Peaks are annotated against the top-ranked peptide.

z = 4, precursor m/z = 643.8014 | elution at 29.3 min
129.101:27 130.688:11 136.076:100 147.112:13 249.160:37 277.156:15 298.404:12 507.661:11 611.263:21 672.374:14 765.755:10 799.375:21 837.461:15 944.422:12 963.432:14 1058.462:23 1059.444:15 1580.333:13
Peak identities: 147.112 = y1+ +K, 1058.462 = y10+, 611.263 = y11++ +Y, 277.156 = b2+ +LY, 799.375 = b7+, 129.101 = y1-H2O+, 944.422 = b8-H2O+, 249.160 = a2+, 136.076 = immonium Y
First choice: LYHPSNSYIYLYGDGDMDAHLK - 60%; alternatively other - 40%
Precursor neutral mass: 2571.176 Da

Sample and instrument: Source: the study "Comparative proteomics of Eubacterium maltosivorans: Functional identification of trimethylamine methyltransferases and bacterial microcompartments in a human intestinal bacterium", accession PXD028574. This one is from Eubacterium maltosivorans. Experimental condition: material: cells; medium: basal medium with 2.5 g/L peptone and 2.5 g/L yeast extract; time: late exponential phase. Protein cleavage by trypsin. Precursors were fragmented using HCD; instrument: Orbitrap Exploris 480.